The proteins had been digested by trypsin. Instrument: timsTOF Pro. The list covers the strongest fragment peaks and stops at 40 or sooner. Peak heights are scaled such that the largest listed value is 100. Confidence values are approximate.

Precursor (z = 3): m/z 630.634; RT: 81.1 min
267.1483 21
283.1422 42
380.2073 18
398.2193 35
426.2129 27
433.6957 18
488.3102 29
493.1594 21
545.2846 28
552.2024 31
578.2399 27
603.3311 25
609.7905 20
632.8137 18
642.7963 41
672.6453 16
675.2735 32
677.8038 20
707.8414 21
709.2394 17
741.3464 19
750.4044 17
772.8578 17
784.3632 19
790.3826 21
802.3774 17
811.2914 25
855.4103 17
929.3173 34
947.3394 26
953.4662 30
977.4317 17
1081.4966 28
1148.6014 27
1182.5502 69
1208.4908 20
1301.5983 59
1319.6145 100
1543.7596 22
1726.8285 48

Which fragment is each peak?
488.3102	y4
603.3311	y5
750.4044	y6
1081.4966	y9
1182.5502	y10
1319.6145	y11
790.3826	y13++
1726.8285	y14
1301.5983	y11-H2O
707.8414	y12-H2O++
855.4103	y14-NH3++
283.1422	a2
398.2193	FLH internal
493.1594	DFDD internal
545.2846	FFLH internal

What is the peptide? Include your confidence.
YFFLHTESDFDDLLK
How sure: confident, 99%
Other candidates: none found

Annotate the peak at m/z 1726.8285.
What appears at m/z 1726.8285 is y14, namely the last 14 residues (FFLHTESDFDDLLK), charge 1+.

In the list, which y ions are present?
y4, y5, y6, y9, y10, y11, y13 and y14.

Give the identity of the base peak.
The peak at m/z 1319.6145 comes from y11, that is, the last 11 residues (HTESDFDDLLK), charge 1+.